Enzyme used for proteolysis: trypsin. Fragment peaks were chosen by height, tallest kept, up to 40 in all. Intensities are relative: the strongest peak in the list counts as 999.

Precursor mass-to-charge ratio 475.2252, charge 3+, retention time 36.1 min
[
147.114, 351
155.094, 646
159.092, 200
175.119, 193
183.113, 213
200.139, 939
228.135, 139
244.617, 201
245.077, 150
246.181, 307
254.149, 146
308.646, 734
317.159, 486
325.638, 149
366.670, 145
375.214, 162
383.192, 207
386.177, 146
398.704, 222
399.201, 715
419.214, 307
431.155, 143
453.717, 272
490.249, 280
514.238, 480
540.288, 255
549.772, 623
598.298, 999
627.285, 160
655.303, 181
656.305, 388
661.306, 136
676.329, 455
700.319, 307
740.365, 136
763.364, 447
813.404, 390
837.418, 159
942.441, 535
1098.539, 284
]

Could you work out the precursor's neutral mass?
(m/z − 1.00728) × 3 = 1422.654 Da.

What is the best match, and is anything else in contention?
GGRDQFSWDEVK
Match probability: 0.99
Runners-up: none in contention

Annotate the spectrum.
y1 at 147.114 | y2 at 246.181 | y4 at 490.249 | y5 at 676.329 | y6 at 763.364 | y10 2+ at 655.303 | b4 at 386.177 | b5 at 514.238 | b6 at 661.306 | internal WDE at 431.155 | imm(W) at 159.092

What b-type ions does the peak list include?
b4, b5 and b6.